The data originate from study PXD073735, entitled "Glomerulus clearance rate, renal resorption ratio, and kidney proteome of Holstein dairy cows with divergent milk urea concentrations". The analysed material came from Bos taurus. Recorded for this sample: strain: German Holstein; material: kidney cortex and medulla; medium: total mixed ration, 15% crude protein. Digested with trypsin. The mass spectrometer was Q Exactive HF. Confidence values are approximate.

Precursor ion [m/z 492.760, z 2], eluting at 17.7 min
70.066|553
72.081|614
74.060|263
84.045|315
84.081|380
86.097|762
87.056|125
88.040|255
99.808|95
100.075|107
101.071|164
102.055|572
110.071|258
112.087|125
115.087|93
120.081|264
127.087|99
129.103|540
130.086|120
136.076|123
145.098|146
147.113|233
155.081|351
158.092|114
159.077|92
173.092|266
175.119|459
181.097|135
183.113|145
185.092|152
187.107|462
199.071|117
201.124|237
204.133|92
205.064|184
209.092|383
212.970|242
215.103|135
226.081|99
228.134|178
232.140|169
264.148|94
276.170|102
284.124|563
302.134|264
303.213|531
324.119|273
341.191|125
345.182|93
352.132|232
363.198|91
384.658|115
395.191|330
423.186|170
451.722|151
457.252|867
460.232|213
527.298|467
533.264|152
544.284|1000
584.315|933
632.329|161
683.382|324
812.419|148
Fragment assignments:
175.119	y1 +R
527.298	y5
264.148	y5^2+
584.315	y6 +G
683.382	y7 +V
812.419	y8 +E
173.092	b2 +AT
302.134	b3 +E
158.092	y1-NH3
341.191	y3-H2O
155.081	b2-H2O
284.124	b3-H2O
145.098	a2
70.066	Imm-P
72.081	Imm-V
74.060	Imm-T
84.045	Imm-E-H2O
102.055	Imm-E
112.087	Imm-R-NH3
Best match: ATEVGPASPR (0.99)
Formula: C41H69N13O15 | Share of listed intensity explained: 38% | Bonds covered: 5 of 9 | Protein's organism: Bos taurus | Neutral mass: 983.505 Da